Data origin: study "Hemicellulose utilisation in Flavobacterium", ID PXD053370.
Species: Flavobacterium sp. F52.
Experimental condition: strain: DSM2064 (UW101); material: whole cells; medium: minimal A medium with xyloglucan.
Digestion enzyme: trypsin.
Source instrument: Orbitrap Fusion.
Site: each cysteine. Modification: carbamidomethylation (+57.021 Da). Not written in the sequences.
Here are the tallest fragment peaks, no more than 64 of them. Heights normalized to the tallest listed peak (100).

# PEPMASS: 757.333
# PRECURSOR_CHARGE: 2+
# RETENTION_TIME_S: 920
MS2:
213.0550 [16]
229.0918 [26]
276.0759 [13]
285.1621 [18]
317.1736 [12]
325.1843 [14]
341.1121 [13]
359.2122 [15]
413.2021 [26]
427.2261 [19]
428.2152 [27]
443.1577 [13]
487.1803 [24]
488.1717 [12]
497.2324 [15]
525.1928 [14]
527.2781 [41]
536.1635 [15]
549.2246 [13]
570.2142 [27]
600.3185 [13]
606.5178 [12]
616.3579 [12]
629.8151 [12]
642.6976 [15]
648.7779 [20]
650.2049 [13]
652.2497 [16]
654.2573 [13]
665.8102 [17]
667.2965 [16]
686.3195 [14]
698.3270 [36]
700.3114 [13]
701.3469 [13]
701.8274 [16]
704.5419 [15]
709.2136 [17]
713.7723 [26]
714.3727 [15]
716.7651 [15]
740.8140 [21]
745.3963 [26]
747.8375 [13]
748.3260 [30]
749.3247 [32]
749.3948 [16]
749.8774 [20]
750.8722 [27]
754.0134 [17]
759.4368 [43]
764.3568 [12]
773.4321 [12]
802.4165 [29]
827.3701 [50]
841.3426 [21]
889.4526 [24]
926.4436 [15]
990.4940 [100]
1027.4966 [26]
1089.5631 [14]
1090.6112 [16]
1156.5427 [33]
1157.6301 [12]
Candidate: NNEETVEGTYETK
Certainty: 99%
Next best: n/a
Modified residues: none | Explained intensity: 22% | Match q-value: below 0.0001 | Order not shown by the fragments: G8-K13
Fragment assignments:
698.3270: y6
827.3701: y7
926.4436: y8
1027.4966: y9
1156.5427: y10
700.3114: y12^2+
229.0918: b2
487.1803: b4
341.1121: b3-NH3
570.2142: b5-H2O
748.3260: precursor-H2O^2+